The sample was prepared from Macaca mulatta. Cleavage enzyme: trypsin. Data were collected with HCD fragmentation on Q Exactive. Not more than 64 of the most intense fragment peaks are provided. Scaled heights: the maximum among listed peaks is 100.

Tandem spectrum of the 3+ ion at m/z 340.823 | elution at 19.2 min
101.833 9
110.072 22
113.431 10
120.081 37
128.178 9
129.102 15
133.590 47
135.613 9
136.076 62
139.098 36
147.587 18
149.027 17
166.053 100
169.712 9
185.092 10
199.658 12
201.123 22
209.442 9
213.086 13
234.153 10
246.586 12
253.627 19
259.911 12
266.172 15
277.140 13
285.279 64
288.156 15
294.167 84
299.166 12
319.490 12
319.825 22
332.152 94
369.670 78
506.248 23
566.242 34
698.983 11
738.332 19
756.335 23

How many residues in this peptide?
Its length is 8 residues.

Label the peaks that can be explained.
166.053 y_1 | 294.167 b_2 | 369.670 b_6-18^2 | 136.076 immonium Y | 566.242 y_5-64 | 756.335 b_6 | 506.248 b_4 | 110.072 immonium H | 201.123 y_2-64 | 253.627 b_4^2 | 738.332 b_6-18 | 147.587 b_2^2 | 266.172 a_2 | 288.156 y_3-64 | 213.086 int. PD | 277.140 b_2-17 | 319.490 prec-64^3 | 185.092 int. PD-28

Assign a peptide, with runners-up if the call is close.
RHPDYSVM(+15.99)
Match confidence: very likely

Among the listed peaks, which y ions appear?
y1.

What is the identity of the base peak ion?
Assignment for m/z 166.053: y_1, i.e. the last residue (M), charge 1+.

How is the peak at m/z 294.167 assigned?
At m/z 294.167 the ion is b_2, which denotes the first 2 residues (RH), charge 1+.

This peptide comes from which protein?
Albumin (ALB, Q28522), residues 353 to 360; the same sequence is also encoded elsewhere (other genes: 1).